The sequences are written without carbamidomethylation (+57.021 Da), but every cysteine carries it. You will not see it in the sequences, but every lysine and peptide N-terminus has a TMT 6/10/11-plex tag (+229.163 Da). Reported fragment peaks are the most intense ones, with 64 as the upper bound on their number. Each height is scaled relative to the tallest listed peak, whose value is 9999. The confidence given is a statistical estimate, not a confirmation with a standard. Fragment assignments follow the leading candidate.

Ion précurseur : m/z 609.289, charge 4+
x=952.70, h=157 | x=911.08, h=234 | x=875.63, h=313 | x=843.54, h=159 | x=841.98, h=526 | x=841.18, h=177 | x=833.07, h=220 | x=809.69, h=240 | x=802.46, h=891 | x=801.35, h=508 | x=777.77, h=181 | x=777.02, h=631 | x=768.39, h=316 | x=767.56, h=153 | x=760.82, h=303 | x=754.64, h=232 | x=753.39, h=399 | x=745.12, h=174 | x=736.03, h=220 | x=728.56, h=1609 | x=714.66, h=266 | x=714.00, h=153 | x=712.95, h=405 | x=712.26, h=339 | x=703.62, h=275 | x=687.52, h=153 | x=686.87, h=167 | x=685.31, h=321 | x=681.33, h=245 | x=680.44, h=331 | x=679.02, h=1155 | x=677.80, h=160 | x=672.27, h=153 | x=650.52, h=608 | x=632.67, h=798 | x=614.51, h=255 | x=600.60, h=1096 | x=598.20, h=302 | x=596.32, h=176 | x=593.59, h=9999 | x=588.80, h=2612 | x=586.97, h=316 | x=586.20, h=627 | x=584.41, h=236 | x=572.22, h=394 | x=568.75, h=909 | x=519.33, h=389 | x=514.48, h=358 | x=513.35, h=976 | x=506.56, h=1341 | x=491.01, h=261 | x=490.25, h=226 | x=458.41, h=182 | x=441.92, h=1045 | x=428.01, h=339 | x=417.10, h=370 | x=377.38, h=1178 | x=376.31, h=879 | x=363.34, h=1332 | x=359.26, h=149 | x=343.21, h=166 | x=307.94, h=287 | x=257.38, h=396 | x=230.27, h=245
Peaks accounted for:
376.31	y1
513.35	y2
614.51	y3
685.31	y4
568.75	y8 2+
777.02	y12 2+
519.33	b2
753.39	b4
377.38	b4 2+
441.92	b5 2+
506.56	b6 2+
650.52	b9 2+
679.02	b10 2+
728.56	b11 2+
875.63	b13 2+
911.08	b14 2+
514.48	y2 isotope
Peptide call: ECPHEECGAGVFM(ox)ATHK
Confidence: 99%
Mods: oxidation on M13; Theoretical neutral mass: 2433.1281 Da; Share of listed intensity explained: 31%; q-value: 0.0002; Protein match: 40S ribosomal protein S27a (PAPYR_4558, A0ABQ8UM12); Residues: 64-80; Protein's organism: Paratrimastix pyriformis; Precursor neutral mass: 2433.127 Da; Order taken from the database: E1-C2, P3-H4, C7-A9, F12-M13

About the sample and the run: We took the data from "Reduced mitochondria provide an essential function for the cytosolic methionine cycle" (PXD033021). Origin (species): Paratrimastix pyriformis. Experimental condition: material: cells; tmt channels: differential centrifugation subcellular fractions (LOPIT). Digested with trypsin. MS instrument: Orbitrap Fusion | fragmentation: CID. MS2 resolution: low (0.5 m/z tolerance).